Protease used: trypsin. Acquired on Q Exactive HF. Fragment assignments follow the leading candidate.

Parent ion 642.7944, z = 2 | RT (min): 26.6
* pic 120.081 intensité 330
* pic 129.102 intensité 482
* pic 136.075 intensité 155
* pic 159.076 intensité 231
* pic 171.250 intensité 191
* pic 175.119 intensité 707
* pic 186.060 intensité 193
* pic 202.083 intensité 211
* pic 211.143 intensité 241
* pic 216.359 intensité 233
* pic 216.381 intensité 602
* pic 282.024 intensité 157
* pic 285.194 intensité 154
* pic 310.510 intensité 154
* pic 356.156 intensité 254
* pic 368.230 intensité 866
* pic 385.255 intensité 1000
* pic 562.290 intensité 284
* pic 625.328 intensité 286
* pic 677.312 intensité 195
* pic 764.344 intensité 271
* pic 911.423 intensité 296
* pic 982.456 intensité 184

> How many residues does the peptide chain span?
Residues: 13.

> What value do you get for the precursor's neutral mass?
Applying (m/z − 1.00728) × 2 yields 1283.574 Da.

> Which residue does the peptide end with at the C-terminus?
Arginine, R.

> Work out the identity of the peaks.
175.119 = y1; 562.290 = y6; 677.312 = y7; 764.344 = y8; 911.423 = y9; 982.456 = y10; 202.083 = b2; 356.156 = b4-H2O; 120.081 = imm. F

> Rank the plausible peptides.
NSTAFSDSTAGAR
Confidence: very strong
Runners-up: none close